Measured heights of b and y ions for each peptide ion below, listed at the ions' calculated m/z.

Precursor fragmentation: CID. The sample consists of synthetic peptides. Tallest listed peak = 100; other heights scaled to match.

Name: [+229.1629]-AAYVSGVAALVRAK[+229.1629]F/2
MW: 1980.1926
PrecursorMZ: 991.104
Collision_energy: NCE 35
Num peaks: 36
301.207 14 b(1)
372.244 30 b(2)
523.344 10 y(2)
535.308 60 b(3)
552.858 2 y(8)^2
594.381 11 y(3)
602.392 1 y(9)^2
630.903 2 y(10)^2
634.376 39 b(4)
674.419 5 y(11)^2
694.417 7 b(12)^2
721.408 19 b(5)
723.953 4 y(12)^2
729.935 6 b(13)^2
750.482 16 y(4)
778.430 29 b(6)
805.485 4 y(13)^2
841.004 11 y(14)^2
849.551 26 y(5)
877.498 37 b(7)
908.564 100 b(14)^2
948.535 28 b(8)
962.635 23 y(6)
1019.572 17 b(9)
1033.672 22 y(7)
1104.709 49 y(8)
1132.656 14 b(10)
1203.777 12 y(9)
1231.725 9 b(11)
1260.799 37 y(10)
1347.831 84 y(11)
1387.826 8 b(12)
1446.899 34 y(12)
1458.863 6 b(13)
1609.963 22 y(13)
1681.000 20 y(14)

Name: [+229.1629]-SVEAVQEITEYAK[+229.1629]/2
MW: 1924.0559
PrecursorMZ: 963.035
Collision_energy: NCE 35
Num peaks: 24
317.202 14 b(1)
376.276 37 y(1)
416.271 27 b(2)
447.313 35 y(2)
545.313 86 b(3)
610.376 74 y(3)
616.350 91 b(4)
715.419 100 b(5)
739.419 38 y(4)
840.466 99 y(5)
843.477 60 b(6)
953.551 69 y(6)
972.520 65 b(7)
1082.593 50 y(7)
1085.604 71 b(8)
1186.652 22 b(9)
1210.652 88 y(8)
1309.720 46 y(9)
1315.694 42 b(10)
1380.757 61 y(10)
1478.758 28 b(11)
1509.800 34 y(11)
1549.795 35 b(12)
1608.868 16 y(12)

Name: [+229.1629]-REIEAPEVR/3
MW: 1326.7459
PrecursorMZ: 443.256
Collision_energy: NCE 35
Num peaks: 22
175.119 9 y(1)
193.639 3 b(1)^2
250.645 8 y(4)^2
258.161 8 b(2)^2
274.187 29 y(2)
314.703 3 b(3)^2
379.224 19 b(4)^2
386.271 1 b(1)
403.230 3 y(3)
407.227 1 y(7)^2
414.742 11 b(5)^2
463.269 10 b(6)^2
500.283 21 y(4)
515.314 3 b(2)
527.790 100 b(7)^2
571.320 13 y(5)
577.324 19 b(8)^2
700.362 3 y(6)
757.441 2 b(4)
813.446 3 y(7)
828.478 3 b(5)
1054.573 1 b(7)

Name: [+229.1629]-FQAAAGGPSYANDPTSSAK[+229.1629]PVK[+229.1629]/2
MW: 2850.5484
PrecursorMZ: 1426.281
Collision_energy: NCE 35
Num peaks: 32
505.297 5 b(2)
572.397 12 y(3)
576.334 3 b(3)
647.371 5 b(4)
718.409 5 b(5)
775.430 4 b(6)
801.467 3 y(11)^2
832.451 10 b(7)
929.655 8 y(4)
1010.559 2 y(15)^2
1016.536 3 b(9)
1067.581 5 y(17)^2
1087.724 3 y(6)
1103.099 3 y(18)^2
1140.587 5 b(19)^2
1174.137 1 y(20)^2
1174.756 6 y(7)
1179.600 7 b(10)
1238.166 2 y(21)^2
1238.647 7 b(21)^2
1250.637 9 b(11)
1364.680 7 b(12)
1372.856 100 y(9)
1479.707 65 b(13)
1487.883 4 y(10)
1601.926 3 y(11)
1672.963 9 y(12)
1677.807 2 b(15)
1764.839 2 b(16)
1836.027 2 y(13)
1851.871 3 b(17)
1922.908 3 b(18)

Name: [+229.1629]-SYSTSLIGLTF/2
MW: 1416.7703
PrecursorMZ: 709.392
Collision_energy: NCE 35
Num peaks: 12
267.134 42 y(2)
437.239 21 y(4)
480.266 5 b(2)
550.324 21 y(5)
567.298 16 b(3)
663.408 5 y(6)
668.345 11 b(4)
755.377 5 b(5)
868.461 32 b(6)
981.545 79 b(7)
1038.567 26 b(8)
1151.651 100 b(9)

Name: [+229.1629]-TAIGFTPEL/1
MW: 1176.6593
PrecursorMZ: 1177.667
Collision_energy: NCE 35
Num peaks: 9
358.197 2 y(3)
402.255 10 b(2)
515.339 19 b(3)
572.361 19 b(4)
719.429 44 b(5)
776.419 21 y(7)
820.477 100 b(6)
847.456 1 y(8)
1046.572 25 b(8)

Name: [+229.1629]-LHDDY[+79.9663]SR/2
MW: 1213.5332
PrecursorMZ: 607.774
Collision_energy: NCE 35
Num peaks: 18
175.119 13 y(1)
262.151 11 y(2)
310.607 2 y(4)^2
343.254 37 b(1)
355.687 6 b(4)^2
368.121 1 y(5)^2
436.650 16 y(6)^2
477.202 17 b(5)^2
480.313 26 b(2)
505.181 96 y(3)
520.718 32 b(6)^2
595.340 97 b(3)
620.208 79 y(4)
710.367 100 b(4)
735.234 20 y(5)
872.293 49 y(6)
953.397 12 b(5)
1040.429 23 b(6)

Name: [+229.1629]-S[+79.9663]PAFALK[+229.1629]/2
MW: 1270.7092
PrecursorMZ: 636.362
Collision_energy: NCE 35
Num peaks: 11
376.276 9 y(1)
397.169 31 b(1)
489.360 8 y(2)
560.397 13 y(3)
565.258 4 b(3)
707.465 9 y(4)
712.327 7 b(4)
778.502 1 y(5)
783.364 5 b(5)
875.555 100 y(6)
896.448 5 b(6)

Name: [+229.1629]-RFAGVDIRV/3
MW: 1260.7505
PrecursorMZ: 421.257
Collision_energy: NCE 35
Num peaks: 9
302.692 2 b(3)^2
380.737 1 b(5)^2
386.271 3 b(1)
387.271 50 y(3)
438.250 100 b(6)^2
438.751 65 y(8)^2
494.793 2 b(7)^2
502.298 2 y(4)
658.388 1 y(6)

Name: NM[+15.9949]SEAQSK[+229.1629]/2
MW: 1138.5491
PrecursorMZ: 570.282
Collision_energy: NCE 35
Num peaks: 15
262.086 35 b(2)
331.705 7 y(4)^2
349.118 9 b(3)
376.276 52 y(1)
396.227 3 y(5)^2
463.308 92 y(2)
478.160 24 b(4)
513.260 12 y(7)^2
549.197 100 b(5)
591.366 40 y(3)
662.403 50 y(4)
677.256 21 b(6)
764.288 6 b(7)
791.446 9 y(5)
878.478 21 y(6)

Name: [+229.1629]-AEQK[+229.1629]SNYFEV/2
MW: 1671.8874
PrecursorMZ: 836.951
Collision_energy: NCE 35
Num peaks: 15
301.207 2 b(1)
430.250 6 b(2)
501.803 2 b(5)^2
558.308 17 b(3)
640.356 26 b(7)^2
713.890 46 b(8)^2
758.336 1 y(6)
778.411 100 b(9)^2
915.566 2 b(4)
1002.598 1 b(5)
1115.593 2 y(7)
1116.641 3 b(6)
1243.652 4 y(8)
1279.705 1 b(7)
1372.695 3 y(9)

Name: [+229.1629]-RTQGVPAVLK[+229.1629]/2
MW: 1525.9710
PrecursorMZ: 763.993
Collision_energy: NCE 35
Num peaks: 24
376.276 67 y(1)
386.271 26 b(1)
434.764 4 b(6)^2
456.808 6 y(7)^2
470.282 9 b(7)^2
487.319 4 b(2)
489.360 48 y(2)
519.817 13 b(8)^2
571.361 2 y(9)^2
576.359 7 b(9)^2
588.428 19 y(3)
615.378 13 b(3)
659.465 7 y(4)
672.399 15 b(4)
756.518 100 y(5)
771.467 24 b(5)
855.586 7 y(6)
868.520 2 b(6)
912.608 17 y(7)
939.557 13 b(7)
1038.626 31 b(8)
1040.667 7 y(8)
1141.714 35 y(9)
1151.710 56 b(9)

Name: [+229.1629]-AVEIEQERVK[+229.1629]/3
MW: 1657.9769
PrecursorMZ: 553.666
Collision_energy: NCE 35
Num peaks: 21
301.207 7 b(1)
316.226 33 y(3)^2
376.276 50 y(1)
380.748 4 y(4)^2
400.276 9 b(2)
444.777 100 y(5)^2
475.344 28 y(2)
509.298 2 y(6)^2
529.318 51 b(3)
565.840 38 y(7)^2
592.827 35 b(8)^2
630.361 11 y(8)^2
631.445 5 y(3)
642.402 41 b(4)
679.896 29 y(9)^2
760.488 2 y(4)
771.445 51 b(5)
888.546 1 y(5)
899.504 7 b(6)
1017.589 2 y(6)
1028.546 7 b(7)